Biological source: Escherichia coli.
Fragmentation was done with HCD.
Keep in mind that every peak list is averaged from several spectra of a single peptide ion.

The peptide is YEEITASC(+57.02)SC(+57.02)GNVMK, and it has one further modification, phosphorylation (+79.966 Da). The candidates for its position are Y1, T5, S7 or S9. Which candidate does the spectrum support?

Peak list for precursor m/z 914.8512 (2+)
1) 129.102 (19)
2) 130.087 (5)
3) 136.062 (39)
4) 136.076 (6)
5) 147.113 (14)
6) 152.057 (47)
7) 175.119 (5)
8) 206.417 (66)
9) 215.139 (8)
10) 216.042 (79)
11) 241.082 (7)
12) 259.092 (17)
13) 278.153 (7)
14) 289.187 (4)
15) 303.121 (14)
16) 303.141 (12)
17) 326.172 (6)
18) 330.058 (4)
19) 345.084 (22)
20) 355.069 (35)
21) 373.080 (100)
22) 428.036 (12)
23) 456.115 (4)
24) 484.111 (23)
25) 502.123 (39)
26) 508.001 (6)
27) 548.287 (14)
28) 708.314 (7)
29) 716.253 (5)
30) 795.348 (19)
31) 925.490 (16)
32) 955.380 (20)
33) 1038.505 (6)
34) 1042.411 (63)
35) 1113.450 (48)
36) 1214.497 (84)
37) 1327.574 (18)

Y1 bears the modification, and the peptide is Y(+79.97)EEITASC(+57.02)SC(+57.02)GNVMK. ion(s): b(2) at 373.080, b(3) at 502.123 and y(11) at 1214.497 | fits: Y1 | does not fit: T5. Looking at b(2) at 373.080, y(9) at 1042.411 and y(11) at 1214.497, the match is with Y1, not with S7. Y1, not S9, is consistent with b(2) at 373.080, y(9) at 1042.411 and y(11) at 1214.497.

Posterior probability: 99%
Peaks accounted for:
147.113  y(1)
278.153  y(2)
548.287  y(5)
708.314  y(6)
795.348  y(7)
955.380  y(8)
1042.411  y(9)
1113.450  y(10)
1214.497  y(11)
1327.574  y(12)
373.080  b(2)
502.123  b(3)
716.253  b(5)
129.102  y(1)-H2O
130.087  y(1)-NH3
355.069  b(2)-H2O
484.111  b(3)-H2O
216.042  a(1)
345.084  a(2)
215.139  internal IT
241.082  internal EE-H2O
259.092  internal EE
136.076  immonium Y